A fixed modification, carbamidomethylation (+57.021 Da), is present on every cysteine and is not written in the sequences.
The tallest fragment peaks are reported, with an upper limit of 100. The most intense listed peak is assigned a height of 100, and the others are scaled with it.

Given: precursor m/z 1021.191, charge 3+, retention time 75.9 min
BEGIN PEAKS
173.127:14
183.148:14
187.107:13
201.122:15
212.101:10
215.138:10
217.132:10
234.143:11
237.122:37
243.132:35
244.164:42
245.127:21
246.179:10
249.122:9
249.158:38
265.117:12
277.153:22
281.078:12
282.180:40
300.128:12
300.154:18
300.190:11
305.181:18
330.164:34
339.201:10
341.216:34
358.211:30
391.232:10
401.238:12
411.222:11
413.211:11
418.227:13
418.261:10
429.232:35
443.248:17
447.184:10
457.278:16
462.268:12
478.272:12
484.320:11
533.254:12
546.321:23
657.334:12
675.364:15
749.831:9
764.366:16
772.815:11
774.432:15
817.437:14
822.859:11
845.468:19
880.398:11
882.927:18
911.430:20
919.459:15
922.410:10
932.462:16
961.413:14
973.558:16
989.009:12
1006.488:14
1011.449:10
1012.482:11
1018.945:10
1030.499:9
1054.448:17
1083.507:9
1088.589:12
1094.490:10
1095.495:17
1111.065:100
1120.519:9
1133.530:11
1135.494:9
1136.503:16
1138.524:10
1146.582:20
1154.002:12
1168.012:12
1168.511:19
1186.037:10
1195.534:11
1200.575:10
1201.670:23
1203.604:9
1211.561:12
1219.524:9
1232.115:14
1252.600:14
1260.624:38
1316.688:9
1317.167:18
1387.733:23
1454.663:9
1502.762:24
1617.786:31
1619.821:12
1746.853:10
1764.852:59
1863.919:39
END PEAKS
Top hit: VSLELGGNAPFIVFDDADLDKAVEGALASK - almost certain, 99%
PTMs: none
Chemical formula: C137H217N33O46
Monoisotopic mass: 3060.5655 Da
Stretches of unproven order: V1-S2, P10-F11, G25-A26, S29-K30
Assigned peaks:
| m/z | ion |
|---|---|
| 234.143 | y2 |
| 305.181 | y3 |
| 418.261 | y4 |
| 546.321 | y6 |
| 675.364 | y7 |
| 774.432 | y8 |
| 845.468 | y9 |
| 973.558 | y10 |
| 1088.589 | y11 |
| 1201.670 | y12 |
| 1316.688 | y13 |
| 1387.733 | y14 |
| 1502.762 | y15 |
| 1617.786 | y16 |
| 1764.852 | y17 |
| 882.927 | y17²⁺ |
| 1863.919 | y18 |
| 932.462 | y18²⁺ |
| 989.009 | y19²⁺ |
| 1111.065 | y21²⁺ |
| 1146.582 | y22²⁺ |
| 1203.604 | y23²⁺ |
| 1232.115 | y24²⁺ |
| 1260.624 | y25²⁺ |
| 1317.167 | y26²⁺ |
| 187.107 | b2 |
| 300.190 | b3 |
| 429.232 | b4 |
| 401.238 | y4-NH3 |
| 201.122 | y4-NH3²⁺ |
| 1746.853 | y17-H2O |
| 282.180 | b3-H2O |
| 411.222 | b4-H2O |
| 215.138 | LE-CO internal |
| 217.132 | PF-CO internal |
| 243.132 | LE internal |
| 245.127 | PF internal |
| 300.128 | GGNA internal |
| 300.154 | ELG internal |
| 330.164 | SLE internal |
| 358.211 | PFI internal |
| 443.248 | SLEL internal |
| 457.278 | PFIV internal |

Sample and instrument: Proteins were digested with trypsin. For these measurements the instrument was Orbitrap Fusion Lumos and fragmentation was done by HCD.